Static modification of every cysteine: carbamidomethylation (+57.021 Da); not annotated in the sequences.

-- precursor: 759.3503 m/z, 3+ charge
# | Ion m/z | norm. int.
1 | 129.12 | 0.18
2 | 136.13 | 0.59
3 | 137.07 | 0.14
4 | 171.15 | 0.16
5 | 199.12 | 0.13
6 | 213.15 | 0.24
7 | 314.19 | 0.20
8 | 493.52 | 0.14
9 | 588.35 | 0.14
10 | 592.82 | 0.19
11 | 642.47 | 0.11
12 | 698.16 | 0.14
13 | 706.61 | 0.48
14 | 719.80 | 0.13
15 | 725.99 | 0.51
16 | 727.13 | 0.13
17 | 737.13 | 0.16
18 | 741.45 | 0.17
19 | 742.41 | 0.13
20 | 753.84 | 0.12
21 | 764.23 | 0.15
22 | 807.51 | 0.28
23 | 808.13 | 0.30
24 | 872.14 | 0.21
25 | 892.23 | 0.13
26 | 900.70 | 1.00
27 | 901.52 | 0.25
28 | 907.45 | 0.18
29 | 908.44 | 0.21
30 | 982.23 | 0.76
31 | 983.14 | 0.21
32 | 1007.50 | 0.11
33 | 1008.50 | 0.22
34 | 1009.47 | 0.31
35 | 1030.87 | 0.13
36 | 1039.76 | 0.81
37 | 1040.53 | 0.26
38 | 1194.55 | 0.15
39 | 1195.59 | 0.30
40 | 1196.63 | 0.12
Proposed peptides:
* TPDYGESDQVAKPQGDRCPR (99%)
PTMs: only the fixed ones | Elemental formula: C93H146N30O35S | Monoisotopic mass: 2275.0288 Da | Precursor mass error: +0.1 ppm | Matched intensity: 57% | Specificity: one end was not made by the enzyme
Labelled peaks:
136.13 → imm. Y
171.15 → a2
199.12 → b2
314.19 → b3
493.52 → y8^2+
588.35 → y4
592.82 → y10^2+
642.47 → y11^2+
706.61 → y12^2+
725.99 → y19^3+
764.23 → y13^2+
807.51 → y14^2+
872.14 → y15^2+
900.70 → y16^2+
982.23 → y17^2+
1039.76 → y18^2+

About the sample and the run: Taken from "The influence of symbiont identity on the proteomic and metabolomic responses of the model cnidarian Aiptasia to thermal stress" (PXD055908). Organism of origin: Exaiptasia diaphana. Sample details: material: host tissue fraction (symbionts removed). enzyme=trypsin. The instrument was Orbitrap Fusion Lumos, and the fragmentation method was HCD. Fragment m/z values are accurate only to about 0.5.